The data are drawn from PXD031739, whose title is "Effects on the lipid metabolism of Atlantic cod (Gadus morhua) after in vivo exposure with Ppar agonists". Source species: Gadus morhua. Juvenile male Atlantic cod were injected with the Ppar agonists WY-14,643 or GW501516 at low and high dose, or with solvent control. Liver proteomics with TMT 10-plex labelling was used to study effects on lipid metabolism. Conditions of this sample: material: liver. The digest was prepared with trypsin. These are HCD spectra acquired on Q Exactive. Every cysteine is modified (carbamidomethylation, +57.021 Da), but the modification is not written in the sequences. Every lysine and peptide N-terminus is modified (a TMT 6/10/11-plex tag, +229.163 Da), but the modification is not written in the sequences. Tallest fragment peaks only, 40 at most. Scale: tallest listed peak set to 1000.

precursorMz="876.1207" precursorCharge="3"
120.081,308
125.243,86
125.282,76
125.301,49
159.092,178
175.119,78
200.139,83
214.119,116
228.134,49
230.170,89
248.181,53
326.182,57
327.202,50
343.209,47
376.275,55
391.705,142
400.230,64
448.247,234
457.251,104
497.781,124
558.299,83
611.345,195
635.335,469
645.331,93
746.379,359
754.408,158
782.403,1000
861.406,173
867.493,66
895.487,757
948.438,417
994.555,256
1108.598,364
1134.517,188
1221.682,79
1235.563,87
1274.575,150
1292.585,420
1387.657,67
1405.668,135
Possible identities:
1. FSGNFLVNLLGTWSDTSTGGPAR (99%)
Modifications: only the fixed ones | Chemical formula: C115[13C]4H181N30[15N]O36 | Error: +0.5 ppm | Intensity explained: 87% | Stretches of unproven order: F1-N4, P21-A22
Identified fragments: 120.081 imm. F; 159.092 imm. W; 175.119 y1; 200.139 int. NL-CO; 214.119 int. VN; 228.134 int. NL; 230.170 whole tag; 326.182 y3-NH3; 327.202 int. LVN; 343.209 y3; 400.230 y4; 457.251 y5; 558.299 y6; 635.335 b4; 645.331 y7; 746.379 y8; 754.408 a5; 782.403 b5; 861.406 y9; 867.493 a6; 895.487 b6; 948.438 y10; 994.555 b7; 1108.598 b8; 1134.517 y11; 1221.682 b9; 1235.563 y12; 1274.575 y13-H2O; 1292.585 y13; 1387.657 y14-H2O; 1405.668 y14